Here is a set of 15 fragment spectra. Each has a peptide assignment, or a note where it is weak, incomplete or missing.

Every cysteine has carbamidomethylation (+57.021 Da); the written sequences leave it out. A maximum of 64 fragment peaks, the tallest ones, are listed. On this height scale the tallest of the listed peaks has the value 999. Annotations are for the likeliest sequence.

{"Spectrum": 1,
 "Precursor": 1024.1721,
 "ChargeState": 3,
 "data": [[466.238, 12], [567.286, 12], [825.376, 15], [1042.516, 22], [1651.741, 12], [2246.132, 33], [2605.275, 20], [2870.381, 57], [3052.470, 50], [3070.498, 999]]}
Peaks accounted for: 1042.516 y9, 2246.132 y21, 2605.275 y24, 2870.381 y26, 466.238 b4, 567.286 b5, 825.376 b7, 1651.741 b16-18, 3070.498 precursor
Best candidate: SIHQTEEPSSLQTGSSVFIHQDLTSVDK
Match confidence: 60%
Also possible: something unlisted (40%)
Neutral mass: 3069.494 Da

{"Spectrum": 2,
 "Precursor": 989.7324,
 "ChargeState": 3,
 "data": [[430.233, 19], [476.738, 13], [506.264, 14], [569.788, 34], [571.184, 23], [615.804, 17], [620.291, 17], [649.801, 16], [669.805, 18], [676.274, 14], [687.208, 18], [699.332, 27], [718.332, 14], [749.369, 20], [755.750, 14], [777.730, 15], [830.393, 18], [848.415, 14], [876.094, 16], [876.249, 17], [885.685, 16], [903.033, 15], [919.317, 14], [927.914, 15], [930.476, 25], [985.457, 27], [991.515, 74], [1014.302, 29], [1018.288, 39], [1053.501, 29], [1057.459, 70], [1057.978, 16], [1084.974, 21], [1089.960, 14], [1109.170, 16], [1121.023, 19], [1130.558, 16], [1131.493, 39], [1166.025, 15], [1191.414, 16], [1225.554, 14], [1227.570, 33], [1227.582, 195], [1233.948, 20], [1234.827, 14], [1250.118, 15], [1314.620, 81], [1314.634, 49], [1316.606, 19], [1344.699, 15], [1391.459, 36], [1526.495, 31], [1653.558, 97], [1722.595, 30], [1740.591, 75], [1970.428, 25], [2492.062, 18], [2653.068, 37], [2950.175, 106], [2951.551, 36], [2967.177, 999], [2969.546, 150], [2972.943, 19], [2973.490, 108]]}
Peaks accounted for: 430.233 y4, 1227.582 y12, 1314.620 y13, 1057.459 y19(2+), 2492.062 y22, 1014.302 b8, 1653.558 b13, 1740.591 b14, 1722.595 b14-18, 2967.177 precursor
Best candidate: EGECCAFCPEEYVSPNSEDVGVEGPK with a sodium ion in place of a proton (+21.982 Da); the site is not settled
Match confidence: 40%
Also possible: something unlisted (60%)
Neutral mass: 2966.175 Da

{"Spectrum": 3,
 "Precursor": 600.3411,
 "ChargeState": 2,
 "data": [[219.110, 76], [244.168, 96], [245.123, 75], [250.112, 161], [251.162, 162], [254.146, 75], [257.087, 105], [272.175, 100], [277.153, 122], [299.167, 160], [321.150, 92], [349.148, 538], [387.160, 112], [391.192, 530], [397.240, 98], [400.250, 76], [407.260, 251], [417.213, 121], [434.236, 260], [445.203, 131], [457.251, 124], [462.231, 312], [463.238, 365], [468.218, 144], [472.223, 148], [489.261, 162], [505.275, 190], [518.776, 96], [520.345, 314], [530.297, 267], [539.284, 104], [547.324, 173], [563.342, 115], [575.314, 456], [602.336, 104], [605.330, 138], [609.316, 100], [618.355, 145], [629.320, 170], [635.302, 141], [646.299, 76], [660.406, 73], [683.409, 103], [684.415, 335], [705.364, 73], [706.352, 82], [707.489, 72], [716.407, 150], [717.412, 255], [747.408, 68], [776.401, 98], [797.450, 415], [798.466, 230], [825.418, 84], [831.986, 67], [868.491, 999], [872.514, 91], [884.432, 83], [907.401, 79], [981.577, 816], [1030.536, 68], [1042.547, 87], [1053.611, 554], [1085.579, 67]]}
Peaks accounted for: 407.260 y3, 520.345 y4, 683.409 y5, 797.450 y6, 868.491 y7, 981.577 y8, 219.110 b2, 277.153 y2-17, 776.401 b7-17, 299.167 LAN internal, 349.148 ANY internal, 391.192 NYI internal, 462.231 LANY internal
Best candidate: FALANYILFK
Match confidence: 99%
Elemental formula: C61H90N12O13; Mass error: -6.1 ppm; Neutral mass: 1198.668 Da; Residues the ladder does not order: F1-A2, L8-K10

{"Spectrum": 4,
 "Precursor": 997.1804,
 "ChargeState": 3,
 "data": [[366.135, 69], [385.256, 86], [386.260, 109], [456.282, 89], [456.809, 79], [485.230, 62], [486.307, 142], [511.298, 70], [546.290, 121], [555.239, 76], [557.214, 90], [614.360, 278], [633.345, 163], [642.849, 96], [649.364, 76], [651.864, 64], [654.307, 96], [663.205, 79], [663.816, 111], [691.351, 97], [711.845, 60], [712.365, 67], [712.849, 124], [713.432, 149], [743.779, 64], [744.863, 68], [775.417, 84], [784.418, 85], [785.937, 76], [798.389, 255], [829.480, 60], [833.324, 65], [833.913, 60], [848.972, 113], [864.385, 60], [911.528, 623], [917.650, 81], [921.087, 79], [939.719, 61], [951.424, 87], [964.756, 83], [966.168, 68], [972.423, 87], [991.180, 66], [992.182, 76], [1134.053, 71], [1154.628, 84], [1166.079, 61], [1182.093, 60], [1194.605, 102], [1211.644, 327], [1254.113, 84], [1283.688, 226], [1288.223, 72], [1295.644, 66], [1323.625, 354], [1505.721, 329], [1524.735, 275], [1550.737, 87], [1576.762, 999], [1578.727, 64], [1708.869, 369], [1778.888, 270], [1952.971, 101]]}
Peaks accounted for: no assignments
Best candidate: unassigned
Neutral mass: 2988.519 Da

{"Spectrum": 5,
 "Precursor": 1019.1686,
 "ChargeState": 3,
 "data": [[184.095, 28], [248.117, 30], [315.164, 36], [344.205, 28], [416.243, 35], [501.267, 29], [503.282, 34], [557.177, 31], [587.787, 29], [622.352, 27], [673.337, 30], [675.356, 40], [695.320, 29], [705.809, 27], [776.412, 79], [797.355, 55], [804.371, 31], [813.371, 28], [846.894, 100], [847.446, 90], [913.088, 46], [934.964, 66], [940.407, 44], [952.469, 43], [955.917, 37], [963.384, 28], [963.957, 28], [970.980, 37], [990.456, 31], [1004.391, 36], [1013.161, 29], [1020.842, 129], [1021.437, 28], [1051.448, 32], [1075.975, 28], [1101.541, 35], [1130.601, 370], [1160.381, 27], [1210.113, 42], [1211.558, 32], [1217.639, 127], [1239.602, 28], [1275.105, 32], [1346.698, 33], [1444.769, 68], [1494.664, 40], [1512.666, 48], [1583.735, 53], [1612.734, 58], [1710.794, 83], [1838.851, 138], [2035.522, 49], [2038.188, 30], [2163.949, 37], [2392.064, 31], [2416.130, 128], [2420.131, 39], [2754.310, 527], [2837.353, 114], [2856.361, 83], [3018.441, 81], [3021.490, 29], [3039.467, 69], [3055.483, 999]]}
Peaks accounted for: 416.243 y4, 503.282 y5, 675.356 y7, 776.412 y8, 847.446 y9, 1130.601 y12, 1217.639 y13, 1444.769 y15, 934.964 y19(2+), 2416.130 y24, 2754.310 y27, 1512.666 b14, 1710.794 b16, 1838.851 b17, 2837.353 y28-18, 622.352 b6-18, 1494.664 b14-18, 1013.161 precursor-18(3+), 3055.483 precursor, 315.164 VQS internal
Best candidate: LSTPLQTNCTASESVVQSPSVATTASPATK and a sodium ion in place of a proton (+21.982 Da), position not fixed by the fragments
Match confidence: 40%
Also possible: something unlisted (60%)
Neutral mass: 3054.484 Da

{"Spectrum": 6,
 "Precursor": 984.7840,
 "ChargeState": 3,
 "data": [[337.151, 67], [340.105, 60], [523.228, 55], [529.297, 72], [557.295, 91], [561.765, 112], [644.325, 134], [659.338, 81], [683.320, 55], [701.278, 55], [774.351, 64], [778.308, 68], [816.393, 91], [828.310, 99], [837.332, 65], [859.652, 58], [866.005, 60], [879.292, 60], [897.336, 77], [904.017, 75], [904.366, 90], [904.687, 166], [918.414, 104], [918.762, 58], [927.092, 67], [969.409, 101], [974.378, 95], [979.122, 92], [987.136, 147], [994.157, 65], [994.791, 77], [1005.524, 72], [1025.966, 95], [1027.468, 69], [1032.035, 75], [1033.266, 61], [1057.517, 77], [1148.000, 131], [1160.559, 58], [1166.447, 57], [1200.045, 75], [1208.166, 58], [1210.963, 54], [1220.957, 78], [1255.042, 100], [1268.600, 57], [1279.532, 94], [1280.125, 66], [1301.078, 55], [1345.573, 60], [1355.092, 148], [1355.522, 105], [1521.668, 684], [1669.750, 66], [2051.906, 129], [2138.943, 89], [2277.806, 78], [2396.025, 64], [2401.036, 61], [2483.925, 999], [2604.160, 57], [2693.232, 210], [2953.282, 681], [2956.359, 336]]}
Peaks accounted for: 1521.668 y13, 1148.000 y22(2+), 2396.025 y23, 2693.232 y26, 557.295 b6, 1057.517 b12, 1268.600 b15, 1355.092 b27(2+), 529.297 a6, 979.122 precursor-17(3+)
Best candidate: TTGPSLTGTSGPPGGYPN[+0.9840]GEGYYLHMDPK
Match confidence: 60%
Also possible: something unlisted (40%)
Neutral mass: 2951.330 Da

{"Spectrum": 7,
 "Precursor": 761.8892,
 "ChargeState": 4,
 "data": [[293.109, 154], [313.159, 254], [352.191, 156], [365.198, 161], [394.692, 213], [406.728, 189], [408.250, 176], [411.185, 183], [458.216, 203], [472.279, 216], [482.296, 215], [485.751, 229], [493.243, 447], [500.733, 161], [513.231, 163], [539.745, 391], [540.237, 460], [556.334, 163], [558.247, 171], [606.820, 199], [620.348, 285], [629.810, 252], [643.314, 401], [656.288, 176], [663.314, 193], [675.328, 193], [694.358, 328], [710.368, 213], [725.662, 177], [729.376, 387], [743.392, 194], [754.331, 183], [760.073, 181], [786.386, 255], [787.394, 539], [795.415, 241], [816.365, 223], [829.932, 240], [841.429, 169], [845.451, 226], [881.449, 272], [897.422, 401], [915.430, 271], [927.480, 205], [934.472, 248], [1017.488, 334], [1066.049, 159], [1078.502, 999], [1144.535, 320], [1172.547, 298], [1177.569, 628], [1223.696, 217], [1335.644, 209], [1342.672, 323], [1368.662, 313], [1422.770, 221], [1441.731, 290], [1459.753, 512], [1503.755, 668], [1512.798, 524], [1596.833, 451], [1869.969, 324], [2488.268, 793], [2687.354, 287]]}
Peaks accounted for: 493.243 y4, 729.376 y6, 786.386 y7, 915.430 y8, 458.216 y8(2+), 1078.502 y9, 539.745 y9(2+), 1177.569 y10, 1335.644 y12, 829.932 y15(2+), 1172.547 b11, 643.314 b12(2+), 1596.833 b15, 934.472 b18(2+), 897.422 y8-18, 1017.488 b10-18, 1368.662 b13-18, 482.296 PLLSA internal
Best candidate: GADINAP[+15.9949]DKHHITPLLSAVYEGHVSCVK
Match confidence: 25%
Also possible: something unlisted (75%)
Neutral mass: 3043.528 Da

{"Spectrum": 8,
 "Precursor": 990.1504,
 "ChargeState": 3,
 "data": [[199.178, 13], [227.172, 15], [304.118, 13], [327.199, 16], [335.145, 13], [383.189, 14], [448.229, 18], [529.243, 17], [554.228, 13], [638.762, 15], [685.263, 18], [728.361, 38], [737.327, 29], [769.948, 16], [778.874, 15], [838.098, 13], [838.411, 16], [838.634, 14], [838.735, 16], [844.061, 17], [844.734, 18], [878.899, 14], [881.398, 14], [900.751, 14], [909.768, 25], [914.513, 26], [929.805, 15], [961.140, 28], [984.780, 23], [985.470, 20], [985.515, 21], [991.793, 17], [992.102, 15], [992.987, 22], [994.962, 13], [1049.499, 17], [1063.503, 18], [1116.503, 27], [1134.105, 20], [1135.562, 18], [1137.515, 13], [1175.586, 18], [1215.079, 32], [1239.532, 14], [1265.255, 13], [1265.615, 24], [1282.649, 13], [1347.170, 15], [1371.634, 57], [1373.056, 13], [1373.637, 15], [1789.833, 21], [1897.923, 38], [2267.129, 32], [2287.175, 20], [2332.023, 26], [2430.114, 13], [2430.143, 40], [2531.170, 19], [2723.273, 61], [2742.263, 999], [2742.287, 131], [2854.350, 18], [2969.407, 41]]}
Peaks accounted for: no assignments
Best candidate: not identified
Neutral mass: 2967.429 Da

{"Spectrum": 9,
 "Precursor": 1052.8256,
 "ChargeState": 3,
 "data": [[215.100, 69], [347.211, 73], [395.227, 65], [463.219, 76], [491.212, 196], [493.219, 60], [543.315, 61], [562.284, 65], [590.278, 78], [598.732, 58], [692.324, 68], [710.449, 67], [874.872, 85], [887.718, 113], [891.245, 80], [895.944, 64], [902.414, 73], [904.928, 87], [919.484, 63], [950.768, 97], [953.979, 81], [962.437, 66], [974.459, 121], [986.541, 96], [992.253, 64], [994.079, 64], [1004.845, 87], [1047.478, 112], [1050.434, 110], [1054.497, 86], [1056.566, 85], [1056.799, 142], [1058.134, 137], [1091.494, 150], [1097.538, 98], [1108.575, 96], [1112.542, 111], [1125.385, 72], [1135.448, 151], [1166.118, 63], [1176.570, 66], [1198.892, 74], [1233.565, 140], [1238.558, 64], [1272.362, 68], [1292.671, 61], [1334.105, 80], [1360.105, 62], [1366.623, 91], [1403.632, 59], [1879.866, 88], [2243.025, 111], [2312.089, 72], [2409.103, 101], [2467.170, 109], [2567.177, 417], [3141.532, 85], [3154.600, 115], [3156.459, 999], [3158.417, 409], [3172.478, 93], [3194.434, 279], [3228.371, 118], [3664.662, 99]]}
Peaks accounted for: 902.414 y8, 1091.494 y19(2+), 2409.103 y21, 1233.565 y22(2+), 2567.177 y23, 215.100 b2, 491.212 b4, 590.278 b5, 1879.866 b17, 1334.105 b24(2+), 463.219 a4, 562.284 a5, 3156.459 precursor
Best candidate: VDEFVTGNLSFDQIN[+0.9840]QAFDLMHSGDSIR
Match confidence: 50%
Also possible: VDEFVTGNLSFDQ[+0.9840]INQAFDLMHSGDSIR (20%); VDEFVTGNLSFDQINQ[+0.9840]AFDLMHSGDSIR (15%); something unlisted (15%)
From protein: Alcohol dehydrogenase class-3 (Adh5, P28474); Neutral mass: 3155.455 Da

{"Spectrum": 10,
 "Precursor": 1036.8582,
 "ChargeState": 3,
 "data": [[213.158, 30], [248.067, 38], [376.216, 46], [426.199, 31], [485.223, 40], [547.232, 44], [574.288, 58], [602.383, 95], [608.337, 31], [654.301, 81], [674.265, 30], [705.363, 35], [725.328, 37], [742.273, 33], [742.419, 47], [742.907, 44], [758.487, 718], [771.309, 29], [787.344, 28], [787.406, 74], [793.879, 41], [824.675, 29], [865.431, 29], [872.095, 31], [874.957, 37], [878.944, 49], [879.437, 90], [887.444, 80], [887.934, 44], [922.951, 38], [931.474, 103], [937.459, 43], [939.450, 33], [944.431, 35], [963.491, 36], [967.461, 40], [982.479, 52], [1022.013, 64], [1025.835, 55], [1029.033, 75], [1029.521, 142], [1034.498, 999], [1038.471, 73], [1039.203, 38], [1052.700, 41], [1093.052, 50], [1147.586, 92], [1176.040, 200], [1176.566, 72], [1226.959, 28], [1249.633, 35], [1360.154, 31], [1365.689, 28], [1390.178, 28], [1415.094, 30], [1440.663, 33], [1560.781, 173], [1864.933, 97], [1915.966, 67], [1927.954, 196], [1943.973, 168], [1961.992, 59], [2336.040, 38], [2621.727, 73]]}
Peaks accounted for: 937.459 y9, 1034.498 y10, 1147.586 y11, 574.288 y11(2+), 1176.040 y22(2+), 213.158 b2, 376.216 b3, 602.383 b5, 758.487 b6, 887.444 b15(2+), 1961.992 b17, 878.944 b15-17(2+), 1943.973 b17-18, 1029.033 b18-18(2+), 1029.521 b18-17(2+)
Best candidate: LVYLLRPPMTN[+0.9840]CISNSTLPTGETSVDTK
Match confidence: 40%
Also possible: LVYLLRPPMTNCISN[+0.9840]STLPTGETSVDTK (40%); something unlisted (20%)
From protein: Golgi-associated RAB2B interactor protein 3 (Garin3, Q5STT6); Neutral mass: 3107.553 Da

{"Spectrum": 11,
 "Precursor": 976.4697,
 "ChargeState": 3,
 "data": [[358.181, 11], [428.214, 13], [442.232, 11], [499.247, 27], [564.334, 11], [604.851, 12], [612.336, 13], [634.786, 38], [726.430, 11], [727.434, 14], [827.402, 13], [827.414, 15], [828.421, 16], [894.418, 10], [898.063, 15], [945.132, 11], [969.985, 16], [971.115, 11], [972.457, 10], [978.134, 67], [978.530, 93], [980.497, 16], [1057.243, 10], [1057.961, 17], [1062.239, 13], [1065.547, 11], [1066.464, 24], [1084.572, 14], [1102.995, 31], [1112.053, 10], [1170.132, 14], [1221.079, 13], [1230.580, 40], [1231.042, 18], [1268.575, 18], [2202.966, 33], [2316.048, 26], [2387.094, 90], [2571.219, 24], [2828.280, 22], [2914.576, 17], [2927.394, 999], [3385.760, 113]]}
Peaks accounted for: 827.414 y7, 1268.575 y10, 634.786 y10(2+), 1066.464 y17(2+), 2202.966 y18, 2316.048 y19, 2387.094 y20, 2571.219 y22, 2828.280 y24, 612.336 b6, 1057.961 y17-17(2+), 2927.394 precursor, 828.421 y7 M+1
Best candidate: VEQIAAIAQELNELDYYDSHNVNTR, carrying a sodium ion in place of a proton (+21.982 Da) at an undetermined site
Match confidence: 40%
Also possible: something unlisted (60%)
Neutral mass: 2926.387 Da

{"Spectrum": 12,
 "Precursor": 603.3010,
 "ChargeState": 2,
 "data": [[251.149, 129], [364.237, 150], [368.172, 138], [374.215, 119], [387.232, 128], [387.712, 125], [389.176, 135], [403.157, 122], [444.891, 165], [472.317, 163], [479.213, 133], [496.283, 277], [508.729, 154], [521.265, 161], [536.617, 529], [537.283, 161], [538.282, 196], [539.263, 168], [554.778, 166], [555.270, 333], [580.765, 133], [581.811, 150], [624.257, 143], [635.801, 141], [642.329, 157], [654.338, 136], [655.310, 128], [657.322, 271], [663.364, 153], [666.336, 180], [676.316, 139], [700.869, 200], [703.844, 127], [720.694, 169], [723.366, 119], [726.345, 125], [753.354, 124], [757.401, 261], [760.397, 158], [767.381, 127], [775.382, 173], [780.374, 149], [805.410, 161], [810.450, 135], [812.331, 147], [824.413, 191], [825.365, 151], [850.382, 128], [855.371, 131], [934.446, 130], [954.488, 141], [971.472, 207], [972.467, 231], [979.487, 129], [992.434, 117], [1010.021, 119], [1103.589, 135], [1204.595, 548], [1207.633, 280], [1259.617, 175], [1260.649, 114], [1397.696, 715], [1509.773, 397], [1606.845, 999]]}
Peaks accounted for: 723.366 y7, 824.413 y8, 971.472 y9, 554.778 y10(2+), 655.310 b6, 726.345 b7, 972.467 y9 M+1
Best candidate: PHFTATADAFK
Match confidence: 80%
Also possible: something unlisted (20%)
Neutral mass: 1204.587 Da

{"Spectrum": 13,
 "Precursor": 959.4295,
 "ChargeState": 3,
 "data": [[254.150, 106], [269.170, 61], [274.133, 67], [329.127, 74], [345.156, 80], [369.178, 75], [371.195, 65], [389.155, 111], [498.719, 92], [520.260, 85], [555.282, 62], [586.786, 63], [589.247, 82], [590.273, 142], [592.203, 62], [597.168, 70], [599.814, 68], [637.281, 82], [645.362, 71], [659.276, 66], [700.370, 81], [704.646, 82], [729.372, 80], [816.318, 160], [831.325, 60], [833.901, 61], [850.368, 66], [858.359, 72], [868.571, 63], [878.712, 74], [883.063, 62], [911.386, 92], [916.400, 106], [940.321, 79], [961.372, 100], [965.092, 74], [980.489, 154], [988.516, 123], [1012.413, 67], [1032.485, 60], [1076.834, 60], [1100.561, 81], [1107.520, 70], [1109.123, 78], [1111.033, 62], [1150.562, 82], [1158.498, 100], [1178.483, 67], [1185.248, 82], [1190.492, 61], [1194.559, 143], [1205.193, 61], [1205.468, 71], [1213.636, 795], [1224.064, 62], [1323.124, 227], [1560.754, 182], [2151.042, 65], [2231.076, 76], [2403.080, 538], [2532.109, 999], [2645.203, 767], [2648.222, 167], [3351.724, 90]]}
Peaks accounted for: 988.516 y8, 1213.636 y10, 2403.080 y21, 2532.109 y22, 2645.203 y23, 1323.124 y23(2+), 345.156 b3, 816.318 b8
Best candidate: ACIEN[-17.0265]GTSCIDICGEPQFLELMHAK
Match confidence: 35%
Also possible: something unlisted (65%)
Neutral mass: 2875.267 Da

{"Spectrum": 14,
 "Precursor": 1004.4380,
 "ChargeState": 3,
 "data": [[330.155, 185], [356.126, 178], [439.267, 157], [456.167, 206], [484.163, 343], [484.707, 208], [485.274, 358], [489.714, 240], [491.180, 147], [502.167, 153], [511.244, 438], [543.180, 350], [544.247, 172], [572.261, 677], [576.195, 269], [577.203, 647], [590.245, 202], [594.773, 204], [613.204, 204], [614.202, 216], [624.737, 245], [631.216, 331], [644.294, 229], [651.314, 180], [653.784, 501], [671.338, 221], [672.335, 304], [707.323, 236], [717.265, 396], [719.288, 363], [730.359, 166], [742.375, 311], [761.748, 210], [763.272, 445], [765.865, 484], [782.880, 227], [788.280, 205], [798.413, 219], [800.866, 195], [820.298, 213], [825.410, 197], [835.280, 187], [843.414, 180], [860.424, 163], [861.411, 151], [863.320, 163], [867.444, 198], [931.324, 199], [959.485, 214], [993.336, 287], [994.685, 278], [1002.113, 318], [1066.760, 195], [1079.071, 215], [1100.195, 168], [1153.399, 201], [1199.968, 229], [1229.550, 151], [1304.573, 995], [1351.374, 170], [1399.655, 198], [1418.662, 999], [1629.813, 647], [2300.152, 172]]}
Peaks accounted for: 577.203 y6, 763.272 y8, 485.274 b5, 671.338 b7, 742.375 b8, 843.414 b9, 1304.573 b13, 1629.813 b16, 825.410 b9-18, 1399.655 b14-18, 491.180 ETME internal
Best candidate: AVNSLGEATCTAELIVETMEEGEGEEGGE
Match confidence: 90%
Elemental formula: C121H195N31O54S2; Mass error: +0.5 ppm; From protein: Myosin light chain kinase, smooth muscle (Mylk, Q6PDN3); Neutral mass: 3010.292 Da; Residues the ladder does not order: A1-L5, G6-E7, C10-E13, L14-V16, E17-E21, G22-E23, G24-E29

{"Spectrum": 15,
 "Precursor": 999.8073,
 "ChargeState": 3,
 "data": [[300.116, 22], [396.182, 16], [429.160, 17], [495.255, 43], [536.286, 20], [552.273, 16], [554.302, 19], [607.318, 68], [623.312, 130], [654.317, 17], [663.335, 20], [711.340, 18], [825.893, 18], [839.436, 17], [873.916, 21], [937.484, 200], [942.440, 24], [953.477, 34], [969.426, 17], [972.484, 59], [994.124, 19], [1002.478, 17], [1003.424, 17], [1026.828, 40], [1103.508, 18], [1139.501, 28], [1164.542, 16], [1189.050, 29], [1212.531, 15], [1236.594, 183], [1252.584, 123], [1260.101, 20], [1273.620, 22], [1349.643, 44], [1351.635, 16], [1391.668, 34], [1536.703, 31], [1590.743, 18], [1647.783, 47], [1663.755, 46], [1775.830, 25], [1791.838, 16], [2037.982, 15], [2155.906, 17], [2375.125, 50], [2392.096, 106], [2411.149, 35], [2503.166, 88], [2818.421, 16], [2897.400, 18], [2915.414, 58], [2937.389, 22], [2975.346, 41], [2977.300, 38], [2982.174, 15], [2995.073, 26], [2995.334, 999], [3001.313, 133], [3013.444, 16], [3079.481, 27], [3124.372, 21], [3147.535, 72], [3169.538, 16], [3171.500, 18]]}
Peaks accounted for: 554.302 y6, 937.484 y10, 1236.594 y13, 1590.743 y17, 1647.783 y18, 1775.830 y19, 2375.125 y25, 2503.166 y27, 396.182 b5, 495.255 b6, 552.273 b7, 623.312 b8, 994.124 precursor-17(3+), 300.116 GEP[+15.9949] internal, 429.160 EP[+15.9949]GE internal
Best candidate: GPP[+15.9949]GAVGAP[+15.9949]GPQGFQGPAGEP[+15.9949]GEPGQTGPAGPR
Match confidence: 30%
Also possible: something unlisted (70%)
Neutral mass: 2996.400 Da

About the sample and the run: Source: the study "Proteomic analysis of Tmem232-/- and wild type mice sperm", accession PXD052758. The material is from Mus musculus. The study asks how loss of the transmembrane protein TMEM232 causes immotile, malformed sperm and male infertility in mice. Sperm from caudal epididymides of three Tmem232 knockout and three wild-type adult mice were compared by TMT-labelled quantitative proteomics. Enzymatic digestion was performed using trypsin. Tandem mass spectra were obtained on timsTOF Pro. Fragment peaks have been charge-reduced to 1+ wherever their charge could be determined.